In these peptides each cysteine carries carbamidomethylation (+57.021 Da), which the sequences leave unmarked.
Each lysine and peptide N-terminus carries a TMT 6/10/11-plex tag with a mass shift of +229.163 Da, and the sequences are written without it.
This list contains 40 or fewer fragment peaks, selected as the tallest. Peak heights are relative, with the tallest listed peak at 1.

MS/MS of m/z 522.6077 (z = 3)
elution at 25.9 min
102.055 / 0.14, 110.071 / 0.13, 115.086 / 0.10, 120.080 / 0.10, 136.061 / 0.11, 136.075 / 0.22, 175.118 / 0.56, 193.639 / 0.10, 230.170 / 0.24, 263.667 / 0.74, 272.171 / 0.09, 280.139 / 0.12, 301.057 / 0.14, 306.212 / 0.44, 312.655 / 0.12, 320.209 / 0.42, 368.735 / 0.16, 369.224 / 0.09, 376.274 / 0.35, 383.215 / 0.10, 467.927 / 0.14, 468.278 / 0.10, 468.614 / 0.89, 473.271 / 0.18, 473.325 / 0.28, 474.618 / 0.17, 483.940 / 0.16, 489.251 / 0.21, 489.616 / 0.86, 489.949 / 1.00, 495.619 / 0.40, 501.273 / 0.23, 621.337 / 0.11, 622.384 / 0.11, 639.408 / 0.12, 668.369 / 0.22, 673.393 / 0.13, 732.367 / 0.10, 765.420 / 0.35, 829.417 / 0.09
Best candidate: RAS[+79.9663]LPPM[+15.9949]ALER
Probability: 0.99
Other possibilities: none
Modifications: phosphorylation on S3 and oxidation on M7; Precursor mass error: +0.8 ppm; Share of listed intensity explained: 45%; Cleavages seen: 5 of 10; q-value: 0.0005; Protein match: Insulin receptor substrate 1-B isoform X1 (si:ch73-335l21.1, A0A8M9QHL3); Location: 511-521; Precursor neutral mass: 1564.801 Da
Ions assigned: 102.055 is imm E | 175.118 is y1 | 193.639 is b1 2+ | 230.170 is cleaved tag | 263.667 is b3-H3PO4 2+ | 312.655 is b3 2+ | 320.209 is b4-H3PO4 2+ | 368.735 is b5-H3PO4 2+ | 489.949 is precursor-H3PO4 3+ | 501.273 is precursor-CH4SO 3+ | 639.408 is b4-H3PO4 | 668.369 is y6-CH4SO | 732.367 is y6 | 765.420 is y7-CH4SO | 829.417 is y7

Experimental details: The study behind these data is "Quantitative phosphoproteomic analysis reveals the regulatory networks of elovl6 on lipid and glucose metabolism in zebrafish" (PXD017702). The sample analysed here came from Danio rerio. Experimental condition: material: liver; extract: IMAC phosphopeptide enrichment; tmt mix: wild type and elovl6 knockout livers. The peptides come from proteins digested with trypsin. Recorded with HCD fragmentation (instrument: Q Exactive Plus).